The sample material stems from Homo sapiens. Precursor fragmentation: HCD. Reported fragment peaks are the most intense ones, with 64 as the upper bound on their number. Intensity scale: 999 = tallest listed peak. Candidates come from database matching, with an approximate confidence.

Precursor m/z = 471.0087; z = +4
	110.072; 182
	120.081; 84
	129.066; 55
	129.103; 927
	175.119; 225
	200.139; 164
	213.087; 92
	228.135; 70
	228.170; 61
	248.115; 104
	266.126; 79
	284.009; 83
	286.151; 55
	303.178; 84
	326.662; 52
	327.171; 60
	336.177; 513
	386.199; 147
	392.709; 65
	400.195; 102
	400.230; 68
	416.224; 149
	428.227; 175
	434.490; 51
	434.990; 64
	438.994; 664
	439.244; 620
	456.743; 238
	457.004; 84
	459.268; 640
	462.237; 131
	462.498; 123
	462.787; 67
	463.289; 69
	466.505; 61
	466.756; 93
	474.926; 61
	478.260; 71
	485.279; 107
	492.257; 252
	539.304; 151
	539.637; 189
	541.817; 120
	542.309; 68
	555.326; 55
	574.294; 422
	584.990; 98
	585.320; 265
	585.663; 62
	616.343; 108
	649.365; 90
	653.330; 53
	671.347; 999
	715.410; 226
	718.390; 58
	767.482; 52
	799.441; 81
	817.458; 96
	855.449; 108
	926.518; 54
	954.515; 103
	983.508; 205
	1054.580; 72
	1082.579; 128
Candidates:
1. GAHERTFLAVKPDGVQR | 99%
Molecular formula: C82H133N27O24
Bonds covered: 12 of 16
Protein match: Nucleoside diphosphate kinase 3 (NME3, Q13232)
Protein positions: 19-35
Species: Homo sapiens
Order not fixed by the main ion series: G1-A2, E4-T6, G14-V15
Fragment ions: 175.119 -> y1 +R, 303.178 -> y2 +Q, 459.268 -> y4 +GV, 574.294 -> y5 +D, 671.347 -> y6 +P, 336.177 -> y6²⁺, 799.441 -> y7 +K, 400.230 -> y7²⁺, 485.279 -> y9²⁺ +AV, 541.817 -> y10²⁺ +L, 539.304 -> y14³⁺, 584.990 -> y15³⁺ +H, 438.994 -> y15⁴⁺, 129.066 -> b2 +GA, 266.126 -> b3 +H, 326.662 -> b6²⁺ +ERT, 400.195 -> b7²⁺ +F, 456.743 -> b8²⁺ +L, 983.508 -> b9 +A, 492.257 -> b9²⁺, 1082.579 -> b10 +V, 474.926 -> b13³⁺ +KPD, 286.151 -> y2-NH3, 327.171 -> y6-H2O²⁺, 248.115 -> b3-H2O, 1054.580 -> a10, 466.505 -> p-H2O⁴⁺, 466.756 -> p-NH3⁴⁺, 200.139 -> VQ-CO internal, 213.087 -> PD internal, 228.135 -> VQ internal, 228.170 -> VK internal, 110.072 -> imm. H, 120.081 -> imm. F, 439.244 -> y15⁴⁺+i, 539.637 -> y14³⁺+i